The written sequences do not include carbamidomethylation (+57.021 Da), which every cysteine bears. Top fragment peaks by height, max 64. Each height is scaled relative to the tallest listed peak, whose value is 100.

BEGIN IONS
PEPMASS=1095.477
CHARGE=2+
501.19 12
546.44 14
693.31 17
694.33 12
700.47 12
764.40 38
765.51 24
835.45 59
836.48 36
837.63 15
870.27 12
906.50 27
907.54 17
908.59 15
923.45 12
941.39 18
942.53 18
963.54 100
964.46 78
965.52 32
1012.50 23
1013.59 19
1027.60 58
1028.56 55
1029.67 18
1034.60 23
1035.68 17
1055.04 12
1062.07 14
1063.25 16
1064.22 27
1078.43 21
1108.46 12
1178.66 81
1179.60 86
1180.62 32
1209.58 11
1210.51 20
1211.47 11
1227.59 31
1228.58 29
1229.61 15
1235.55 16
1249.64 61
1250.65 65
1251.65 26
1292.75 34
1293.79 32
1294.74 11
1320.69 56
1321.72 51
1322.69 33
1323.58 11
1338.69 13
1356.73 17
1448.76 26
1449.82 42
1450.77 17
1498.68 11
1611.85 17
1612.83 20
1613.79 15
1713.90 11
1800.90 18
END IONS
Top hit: MCVSTYQAASGAGAAAM(+15.99)EELR
ID confidence: confident, 99%
Runners-up: none
Modifications: oxidation on M17
Formula: C88H144N26O33S3
Calculated monoisotopic mass: 2188.9551 Da
Matched intensity: 52%
Bond coverage: 11 of 20
Protein's organism: Chlamydomonas reinhardtii
Labelled peaks: 546.44 (y4 or y11++), 693.31 (y5), 764.40 (y6), 765.51 (y6 13C), 835.45 (y7), 836.48 (y7 13C), 870.27 (b7), 906.50 (y8), 907.54 (y8 13C), 923.45 (b8-H2O), 941.39 (b8), 963.54 (y9), 964.46 (y9 13C), 1012.50 (b9), 1034.60 (y10), 1035.68 (y10 13C), 1178.66 (y12), 1209.58 (b12-H2O), 1210.51 (b12-NH3), 1211.47 (b12-NH3 13C), 1227.59 (b12), 1228.58 (b12 13C), 1249.64 (y13), 1320.69 (y14), 1321.72 (y14 13C), 1338.69 (b14-NH3), 1448.76 (y15), 1611.85 (y16), 1612.83 (y16 13C)

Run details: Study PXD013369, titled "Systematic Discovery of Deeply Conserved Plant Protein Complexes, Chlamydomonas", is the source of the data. The sample derives from Chlamydomonas reinhardtii. Sample conditions: run type: fraction series; strain: UTEX 2337 (cell wall-less); material: whole cells; extract: nuclear extract (CelLytic PN kit); method: size exclusion fractionation (BioSep-SEC-s4000), Orbitrap Fusion; fraction: 34. Cleavage enzyme: trypsin. MS2 resolution: low (0.5 m/z tolerance).